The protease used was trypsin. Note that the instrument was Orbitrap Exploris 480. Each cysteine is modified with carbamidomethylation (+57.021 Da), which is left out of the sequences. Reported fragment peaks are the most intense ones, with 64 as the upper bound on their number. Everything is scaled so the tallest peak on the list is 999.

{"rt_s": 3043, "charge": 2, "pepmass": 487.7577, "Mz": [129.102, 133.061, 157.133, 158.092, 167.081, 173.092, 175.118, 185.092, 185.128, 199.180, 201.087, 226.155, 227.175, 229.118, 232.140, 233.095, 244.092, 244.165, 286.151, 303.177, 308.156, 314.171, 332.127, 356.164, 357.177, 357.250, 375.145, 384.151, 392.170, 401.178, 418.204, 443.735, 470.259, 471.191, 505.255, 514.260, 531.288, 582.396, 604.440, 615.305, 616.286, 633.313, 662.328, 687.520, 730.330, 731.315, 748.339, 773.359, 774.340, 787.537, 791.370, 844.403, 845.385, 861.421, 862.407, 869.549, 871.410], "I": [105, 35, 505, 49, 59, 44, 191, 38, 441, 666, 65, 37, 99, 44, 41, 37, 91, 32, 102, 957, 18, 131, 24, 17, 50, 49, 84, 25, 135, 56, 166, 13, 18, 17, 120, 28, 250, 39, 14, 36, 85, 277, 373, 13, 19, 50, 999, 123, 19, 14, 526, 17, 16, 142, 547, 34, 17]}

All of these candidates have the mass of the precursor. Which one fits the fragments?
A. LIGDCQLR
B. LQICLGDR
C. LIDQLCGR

C, which is LIDQLCGR. Matched b and y ions by option: 4 for A, 2 for B and 9 for C.

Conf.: very strong
Marked peaks: 175.118 y1, 232.140 y2, 392.170 y3, 505.255 y4, 633.313 y5, 748.339 y6, 861.421 y7, 227.175 b2, 470.259 b4, 158.092 y1-NH3, 375.145 y3-NH3, 616.286 y5-NH3, 730.330 y6-H2O, 731.315 y6-NH3, 844.403 y7-NH3, 199.180 a2, 357.177 IDQ internal